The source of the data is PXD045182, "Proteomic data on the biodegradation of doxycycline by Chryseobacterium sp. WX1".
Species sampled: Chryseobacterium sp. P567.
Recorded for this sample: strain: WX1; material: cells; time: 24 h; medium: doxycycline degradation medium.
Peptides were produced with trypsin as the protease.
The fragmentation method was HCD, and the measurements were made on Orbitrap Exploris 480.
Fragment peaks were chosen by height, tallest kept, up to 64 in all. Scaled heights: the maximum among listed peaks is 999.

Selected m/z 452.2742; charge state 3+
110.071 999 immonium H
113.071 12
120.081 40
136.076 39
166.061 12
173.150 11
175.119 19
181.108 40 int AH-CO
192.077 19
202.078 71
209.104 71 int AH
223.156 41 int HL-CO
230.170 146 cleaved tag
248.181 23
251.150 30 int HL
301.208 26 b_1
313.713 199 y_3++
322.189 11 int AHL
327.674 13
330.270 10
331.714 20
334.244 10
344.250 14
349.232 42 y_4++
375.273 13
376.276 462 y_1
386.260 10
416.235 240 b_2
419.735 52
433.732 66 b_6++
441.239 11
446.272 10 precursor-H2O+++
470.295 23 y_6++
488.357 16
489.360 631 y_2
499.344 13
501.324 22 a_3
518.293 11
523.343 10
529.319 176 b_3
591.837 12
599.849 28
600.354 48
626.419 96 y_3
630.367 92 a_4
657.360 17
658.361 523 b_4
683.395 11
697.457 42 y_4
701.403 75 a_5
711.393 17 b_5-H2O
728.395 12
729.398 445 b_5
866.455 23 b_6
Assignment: (tmt)-ADLEAHLK(tmt), 0.99
Mass error: -1.0 ppm | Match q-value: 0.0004 | Neutral mass: 1353.801 Da | Residues the ladder does not order: none